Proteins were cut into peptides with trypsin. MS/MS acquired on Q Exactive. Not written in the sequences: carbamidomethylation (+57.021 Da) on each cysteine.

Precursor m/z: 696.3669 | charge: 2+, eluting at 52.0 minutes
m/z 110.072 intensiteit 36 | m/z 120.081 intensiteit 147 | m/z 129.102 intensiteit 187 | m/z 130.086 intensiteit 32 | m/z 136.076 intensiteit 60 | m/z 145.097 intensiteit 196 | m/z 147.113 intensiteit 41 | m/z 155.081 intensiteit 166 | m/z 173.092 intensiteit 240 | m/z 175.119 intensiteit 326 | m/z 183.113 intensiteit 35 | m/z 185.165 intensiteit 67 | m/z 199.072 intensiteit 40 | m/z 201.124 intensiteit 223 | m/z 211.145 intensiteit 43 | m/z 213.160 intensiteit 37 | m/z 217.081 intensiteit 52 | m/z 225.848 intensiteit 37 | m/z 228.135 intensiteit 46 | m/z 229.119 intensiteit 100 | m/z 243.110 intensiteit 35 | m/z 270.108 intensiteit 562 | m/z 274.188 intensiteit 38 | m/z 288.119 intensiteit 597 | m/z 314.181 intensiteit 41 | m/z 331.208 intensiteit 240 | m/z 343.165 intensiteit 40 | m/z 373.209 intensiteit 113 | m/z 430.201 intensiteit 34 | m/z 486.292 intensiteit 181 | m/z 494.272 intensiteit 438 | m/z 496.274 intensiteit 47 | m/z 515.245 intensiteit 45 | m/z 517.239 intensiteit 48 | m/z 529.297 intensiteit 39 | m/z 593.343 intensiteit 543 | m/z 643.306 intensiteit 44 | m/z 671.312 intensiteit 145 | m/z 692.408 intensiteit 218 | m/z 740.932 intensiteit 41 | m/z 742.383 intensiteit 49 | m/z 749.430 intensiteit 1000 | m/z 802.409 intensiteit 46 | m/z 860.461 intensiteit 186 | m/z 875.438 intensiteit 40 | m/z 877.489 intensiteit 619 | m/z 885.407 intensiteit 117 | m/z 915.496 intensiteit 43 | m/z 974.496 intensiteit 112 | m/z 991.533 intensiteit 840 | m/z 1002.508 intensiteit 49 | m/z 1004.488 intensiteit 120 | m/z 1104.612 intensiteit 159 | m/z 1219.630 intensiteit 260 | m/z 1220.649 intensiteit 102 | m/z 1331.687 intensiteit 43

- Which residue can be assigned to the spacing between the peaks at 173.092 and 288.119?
  The two peaks differ by 115.027; this matches aspartate (D), residue mass 115.027.

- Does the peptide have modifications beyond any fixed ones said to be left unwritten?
  No, nothing to report.

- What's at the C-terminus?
  R = arginine.

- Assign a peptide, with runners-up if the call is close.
  #1 ATDLNQGVVYGVR: 99%

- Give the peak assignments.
  immonium Y (136.076) | a2 (145.097) | b2-H2O (155.081) | b2 (173.092) | y1 (175.119) | int. TD-H2O (199.072) | int. DL-CO (201.124) | int. TD (217.081) | int. LN (228.135) | int. DL (229.119) | int. NQ (243.110) | b3-H2O (270.108) | y2 (274.188) | b3 (288.119) | y3-NH3 (314.181) | y3 (331.208) | y4 (494.272) | y9++ (496.274) | b5 (515.245) | y5 (593.343) | b6 (643.306) | y6 (692.408) | y7 (749.430) | y8-NH3 (860.461) | y8 (877.489) | y9-NH3 (974.496) | y9 (991.533) | y10 (1104.612) | y11 (1219.630)